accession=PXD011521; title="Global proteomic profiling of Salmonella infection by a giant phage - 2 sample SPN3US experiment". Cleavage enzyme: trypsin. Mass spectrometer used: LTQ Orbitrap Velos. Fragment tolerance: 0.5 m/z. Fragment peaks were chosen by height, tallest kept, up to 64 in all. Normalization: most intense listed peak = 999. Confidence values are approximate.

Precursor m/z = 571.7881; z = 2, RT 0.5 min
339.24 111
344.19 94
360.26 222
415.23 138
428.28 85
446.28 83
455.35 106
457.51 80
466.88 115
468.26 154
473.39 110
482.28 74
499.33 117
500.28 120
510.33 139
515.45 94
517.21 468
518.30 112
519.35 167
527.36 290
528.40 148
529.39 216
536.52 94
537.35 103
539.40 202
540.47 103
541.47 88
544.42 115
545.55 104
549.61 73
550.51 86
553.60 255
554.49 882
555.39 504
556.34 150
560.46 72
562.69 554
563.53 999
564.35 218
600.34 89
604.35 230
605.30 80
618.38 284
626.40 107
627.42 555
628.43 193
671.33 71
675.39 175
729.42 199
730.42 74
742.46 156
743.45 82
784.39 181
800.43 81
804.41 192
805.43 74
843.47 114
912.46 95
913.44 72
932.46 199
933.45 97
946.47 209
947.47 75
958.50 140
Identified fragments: 339.24 is b3, 428.28 is y4-H2O, 446.28 is y4, 466.88 is y9²⁺, 468.26 is b4, 499.33 is y5-H2O, 500.28 is y5-NH3, 517.21 is y5, 518.30 is y5 M+1, 539.40 is b5, 562.69 is p-H2O²⁺, 604.35 is y6, 605.30 is y6 M+1, 626.40 is b6, 675.39 is y7, 804.41 is y8, 805.43 is y8 M+1, 932.46 is y9, 933.45 is y9 M+1
Possible peptides: {"[+26.0157]-LAQEASAEAAR": 0.85, "another sequence or form": 0.15}
PTMs: an acetaldehyde adduct on the N-terminus
Matched intensity: 28%
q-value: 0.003
Neutral mass: 1141.562 Da
Order not shown by the fragments: L1-A2, E8-R11